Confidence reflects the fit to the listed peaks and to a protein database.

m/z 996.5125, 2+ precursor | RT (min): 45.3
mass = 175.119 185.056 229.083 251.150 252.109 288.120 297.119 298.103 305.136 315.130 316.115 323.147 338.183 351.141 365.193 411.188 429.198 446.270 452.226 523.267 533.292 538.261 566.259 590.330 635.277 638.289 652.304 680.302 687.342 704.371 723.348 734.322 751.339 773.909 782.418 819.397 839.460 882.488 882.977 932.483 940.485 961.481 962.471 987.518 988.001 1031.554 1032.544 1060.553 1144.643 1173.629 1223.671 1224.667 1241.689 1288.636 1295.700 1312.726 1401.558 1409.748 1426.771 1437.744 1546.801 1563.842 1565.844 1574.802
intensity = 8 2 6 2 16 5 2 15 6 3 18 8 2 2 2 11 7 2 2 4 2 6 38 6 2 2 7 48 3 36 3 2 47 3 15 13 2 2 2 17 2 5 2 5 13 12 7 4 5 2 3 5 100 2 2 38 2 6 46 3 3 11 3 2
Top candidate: (+42.01)-ADSLHNAPIVLDNGSGTIR
Chance of being right: 99%
Next best: none
PTMs: acetylation on the N-terminus; Formula: C84H138N26O30; Calculated mass: 1991.0072 Da; Precursor mass error: +1.6 ppm; Matched intensity: 92%; Cleavages seen: 14 of 18; Residues whose order the peaks leave open: A1-D2, G14-S15, G16-I18
Ions assigned: y12 (1241.689); b6 (680.302); b7 (751.339); y14 (1426.771); b5 (566.259); y13 (1312.726); y7 (704.371); b3 (316.115); y9 (932.483); internal HN (252.109); b3-H2O (298.103); y15^2+ (782.418); precursor-NH3^2+ (988.001); y8 (819.397); y10 (1031.554); b4-H2O (411.188); y15 (1563.842); y1 (175.119); internal HNA (323.147); a10 (1032.544); b4 (429.198); a6 (652.304); b2 (229.083); y14-NH3 (1409.748); y6 (590.330); a5 (538.261); y12-NH3 (1224.667); y11 (1144.643); precursor-H2O^2+ (987.518); a3 (288.120); b9 (961.481); b10 (1060.553); y15-NH3^2+ (773.909); y7-NH3 (687.342); a7 (723.348); y12-H2O (1223.671); y15-NH3 (1546.801); internal LH (251.150); internal SLH (338.183); y13-NH3 (1295.700); internal SLHN (452.226); y4 (446.270); internal LHN (365.193); b11 (1173.629)

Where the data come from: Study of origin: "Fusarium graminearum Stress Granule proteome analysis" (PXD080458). In terms of species, the sample is from Fusarium graminearum. Sample conditions: extract: stress granule-enriched fraction. The proteins underwent trypsin digestion. The instrument was Q Exactive.